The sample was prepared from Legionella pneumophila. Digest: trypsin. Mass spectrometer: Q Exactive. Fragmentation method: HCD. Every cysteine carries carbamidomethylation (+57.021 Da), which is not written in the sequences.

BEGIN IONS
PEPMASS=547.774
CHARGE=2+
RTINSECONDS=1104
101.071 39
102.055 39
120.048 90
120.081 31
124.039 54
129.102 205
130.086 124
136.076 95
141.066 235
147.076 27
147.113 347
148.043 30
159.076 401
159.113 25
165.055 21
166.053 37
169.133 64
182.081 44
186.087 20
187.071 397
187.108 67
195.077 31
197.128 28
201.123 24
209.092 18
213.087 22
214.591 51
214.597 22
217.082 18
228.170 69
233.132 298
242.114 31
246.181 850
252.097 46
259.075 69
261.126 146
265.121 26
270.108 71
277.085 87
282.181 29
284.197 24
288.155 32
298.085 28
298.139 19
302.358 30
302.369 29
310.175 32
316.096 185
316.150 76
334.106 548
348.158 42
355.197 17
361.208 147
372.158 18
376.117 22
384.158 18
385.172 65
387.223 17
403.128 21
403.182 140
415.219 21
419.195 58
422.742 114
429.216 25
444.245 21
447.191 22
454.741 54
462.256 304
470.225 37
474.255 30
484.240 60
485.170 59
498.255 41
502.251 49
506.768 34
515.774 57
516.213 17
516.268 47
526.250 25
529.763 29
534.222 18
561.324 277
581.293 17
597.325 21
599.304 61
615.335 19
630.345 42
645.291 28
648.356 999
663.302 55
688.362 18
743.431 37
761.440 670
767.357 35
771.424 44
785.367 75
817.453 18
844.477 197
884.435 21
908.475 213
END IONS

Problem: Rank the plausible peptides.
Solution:
- GEM(ox)LSVTDVK (confidence 0.99)

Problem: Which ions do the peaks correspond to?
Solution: 147.11 y1 | 246.18 y2 | 361.21 y3 | 462.26 y4 | 561.32 y5 | 648.36 y6 | 761.44 y7 | 908.48 y8 | 454.74 y8 2+ | 187.07 b2 | 334.11 b3 | 447.19 b4 | 534.22 b5 | 129.10 y1-H2O | 130.09 y1-NH3 | 228.17 y2-H2O | 444.25 y4-H2O | 630.35 y6-H2O | 743.43 y7-H2O | 844.48 y8-CH4SO | 422.74 y8-CH4SO 2+ | 270.11 b3-CH4SO | 316.10 b3-H2O | 470.23 b5-CH4SO | 516.21 b5-H2O | 785.37 b8-CH4SO | 884.44 b9-CH4SO | 159.08 a2 | 419.20 a4 | 515.77 precursor-CH4SO 2+ | 159.11 internal-SV-CO | 187.11 internal-SV | 201.12 internal-LS | 217.08 internal-TD | 233.13 internal-M(ox)L-CO | 259.08 internal-EM(ox)-H2O | 261.13 internal-M(ox)L | 277.09 internal-EM(ox) | 288.16 internal-SVT | 298.14 internal-VTD-H2O | 316.15 internal-VTD | 348.16 internal-M(ox)LS | 403.18 internal-SVTD | 415.22 internal-VTDV | 102.06 immonium E

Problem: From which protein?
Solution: Septum site-determining protein MinD (minD, A0A2S6EY78), residues 190 to 199.

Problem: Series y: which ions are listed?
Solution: y1, y2, y3, y4, y5, y6, y7 and y8.